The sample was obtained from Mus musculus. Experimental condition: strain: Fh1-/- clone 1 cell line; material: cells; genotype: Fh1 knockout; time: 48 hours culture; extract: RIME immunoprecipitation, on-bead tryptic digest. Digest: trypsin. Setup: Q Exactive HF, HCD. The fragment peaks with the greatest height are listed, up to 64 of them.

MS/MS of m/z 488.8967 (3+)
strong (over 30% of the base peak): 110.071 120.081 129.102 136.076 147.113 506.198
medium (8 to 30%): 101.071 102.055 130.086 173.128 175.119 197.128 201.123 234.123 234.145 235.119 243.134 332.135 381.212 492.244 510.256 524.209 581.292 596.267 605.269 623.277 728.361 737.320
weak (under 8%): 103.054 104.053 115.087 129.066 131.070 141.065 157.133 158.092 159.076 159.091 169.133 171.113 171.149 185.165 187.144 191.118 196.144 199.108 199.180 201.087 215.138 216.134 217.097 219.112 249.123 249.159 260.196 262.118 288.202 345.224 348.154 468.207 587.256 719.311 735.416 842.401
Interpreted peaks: 102.055 is Imm-E, 110.071 is Imm-H, 120.081 is Imm-F, 129.102 is y1-H2O, 130.086 is y1-NH3, 147.113 is y1, 191.118 is internal-FA-CO, 201.087 is internal-AE, 216.134 is y2-H2O, 219.112 is internal-FA, 234.123 is internal-NF-CO, 234.145 is y2, 235.119 is b2, 262.118 is internal-NF, 332.135 is b3-H2O, 348.154 is internal-FAE, 381.212 is y3, 492.244 is y4-H2O, 506.198 is b5-H2O, 510.256 is y4, 524.209 is b5, 581.292 is y5, 605.269 is b6-H2O, 623.277 is b6, 719.311 is b7-H2O, 728.361 is y6, 737.320 is b7, 842.401 is y7
Candidates, best first:
1) HPDSSVNFAEFSK	confident, 99%
Precursor error: +0.1 ppm | Bonds covered: 9 of 12 | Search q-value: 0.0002 | Measured neutral mass: 1463.668 Da | Residues the ladder does not order: H1-P2, D3-S5